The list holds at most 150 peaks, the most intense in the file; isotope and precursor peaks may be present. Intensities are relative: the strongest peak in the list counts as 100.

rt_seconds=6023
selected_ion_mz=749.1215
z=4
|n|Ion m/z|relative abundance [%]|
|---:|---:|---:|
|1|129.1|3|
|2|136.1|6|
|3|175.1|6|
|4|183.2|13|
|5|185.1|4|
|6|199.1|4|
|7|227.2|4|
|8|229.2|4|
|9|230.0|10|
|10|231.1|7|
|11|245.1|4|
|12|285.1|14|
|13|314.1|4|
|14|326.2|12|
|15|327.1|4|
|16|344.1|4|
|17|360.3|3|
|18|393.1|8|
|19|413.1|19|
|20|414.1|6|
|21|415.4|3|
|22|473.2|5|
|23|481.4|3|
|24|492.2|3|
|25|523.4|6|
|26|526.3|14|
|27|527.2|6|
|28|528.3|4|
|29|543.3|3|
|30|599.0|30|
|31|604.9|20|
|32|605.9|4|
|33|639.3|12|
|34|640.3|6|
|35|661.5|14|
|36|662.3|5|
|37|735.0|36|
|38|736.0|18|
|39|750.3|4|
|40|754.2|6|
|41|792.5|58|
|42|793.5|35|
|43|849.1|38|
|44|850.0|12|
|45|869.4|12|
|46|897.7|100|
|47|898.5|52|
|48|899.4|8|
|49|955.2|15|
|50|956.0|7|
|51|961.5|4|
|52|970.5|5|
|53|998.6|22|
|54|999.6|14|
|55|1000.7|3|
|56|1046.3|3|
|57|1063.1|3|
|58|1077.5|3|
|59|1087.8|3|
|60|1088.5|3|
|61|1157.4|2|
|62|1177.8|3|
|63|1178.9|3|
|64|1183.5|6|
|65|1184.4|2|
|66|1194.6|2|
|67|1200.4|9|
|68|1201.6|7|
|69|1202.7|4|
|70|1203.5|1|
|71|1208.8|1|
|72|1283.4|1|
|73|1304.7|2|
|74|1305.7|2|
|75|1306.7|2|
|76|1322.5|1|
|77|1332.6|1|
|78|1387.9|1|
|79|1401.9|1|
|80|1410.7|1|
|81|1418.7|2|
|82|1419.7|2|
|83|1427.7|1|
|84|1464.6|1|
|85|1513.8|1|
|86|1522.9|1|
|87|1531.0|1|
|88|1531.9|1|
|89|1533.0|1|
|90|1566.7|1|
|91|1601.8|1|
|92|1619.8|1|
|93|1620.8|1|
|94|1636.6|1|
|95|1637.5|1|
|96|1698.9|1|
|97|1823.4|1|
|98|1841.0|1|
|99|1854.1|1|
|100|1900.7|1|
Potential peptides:
* FHQLLDDESDPLDFLYQSGVELTRR - near certain, 99%
PTMs: none
Error: +0.1 ppm
Explained intensity: 58%
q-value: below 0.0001
Observed mass: 2992.457 Da
Peaks accounted for: imm(Y) (136.1) | y1 (175.1) | b2 (285.1) | y2-NH3 (314.1) | b3 (413.1) | y9++ (523.4) | b4 (526.3) | b9++ (543.3) | y15+++ (599.0) | y10++ (604.9) | b5 (639.3) | b5 isotope (640.3) | y11++ (661.5) | y12++ (735.0) | y13++ (792.5) | y14++ (849.1) | b7 (869.4) | y15++ (897.7) | y16++ (955.2) | a8 (970.5) | y17++ (998.6) | y18++ (1063.1) | b10-NH3 (1183.5) | b10-NH3 isotope (1184.4) | b10 (1200.4) | b10 isotope (1201.6)

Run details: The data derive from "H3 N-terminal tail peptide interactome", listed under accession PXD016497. The sample was taken from Xenopus laevis. Sample details: material: egg extract; extract: biotinylated H3.3 N-terminal tail peptide pull-down, streptavidin beads. The protease here was trypsin. How were the spectra acquired? On Orbitrap Fusion, using HCD. Fragment masses are of low resolution, good to about 0.5 m/z.